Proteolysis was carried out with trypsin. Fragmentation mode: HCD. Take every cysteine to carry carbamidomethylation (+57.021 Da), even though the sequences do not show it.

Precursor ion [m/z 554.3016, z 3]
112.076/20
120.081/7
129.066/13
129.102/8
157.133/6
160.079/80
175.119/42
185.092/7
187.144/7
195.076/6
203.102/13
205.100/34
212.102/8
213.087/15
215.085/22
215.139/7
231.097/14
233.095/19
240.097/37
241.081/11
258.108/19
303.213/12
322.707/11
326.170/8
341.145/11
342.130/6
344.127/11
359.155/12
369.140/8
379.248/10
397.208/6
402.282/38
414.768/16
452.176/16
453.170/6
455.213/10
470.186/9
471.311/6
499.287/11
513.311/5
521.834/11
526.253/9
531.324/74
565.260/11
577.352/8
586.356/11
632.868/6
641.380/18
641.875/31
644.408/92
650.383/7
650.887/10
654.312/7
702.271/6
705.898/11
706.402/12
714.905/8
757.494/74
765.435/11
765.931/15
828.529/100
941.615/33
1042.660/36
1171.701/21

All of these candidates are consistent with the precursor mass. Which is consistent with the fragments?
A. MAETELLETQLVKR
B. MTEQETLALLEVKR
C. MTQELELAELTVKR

Choose B, MTEQETLALLEVKR.

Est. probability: 99%
Assigned peaks:
175.119: y1
303.213: y2
402.282: y3
531.324: y4
644.408: y5
322.707: y5²⁺
757.494: y6
379.248: y6²⁺
828.529: y7
414.768: y7²⁺
941.615: y8
471.311: y8²⁺
1042.660: y9
521.834: y9²⁺
1171.701: y10
586.356: y10²⁺
650.383: y11²⁺
714.905: y12²⁺
765.435: y13²⁺
233.095: b2
513.311: y4-H2O
577.352: y10-H2O²⁺
641.380: y11-H2O²⁺
641.875: y11-NH3²⁺
705.898: y12-H2O²⁺
215.085: b2-H2O
344.127: b3-H2O
702.271: b6-H2O
205.100: a2
187.144: internal TL-CO
203.102: internal TE-CO
213.087: internal TE-H2O
215.139: internal TL
231.097: internal TE
240.097: internal EQ-H2O
258.108: internal EQ
341.145: internal TEQ-H2O
359.155: internal TEQ
650.887: y11²⁺ iso1
706.402: y12-H2O²⁺ iso1
765.931: y13²⁺ iso1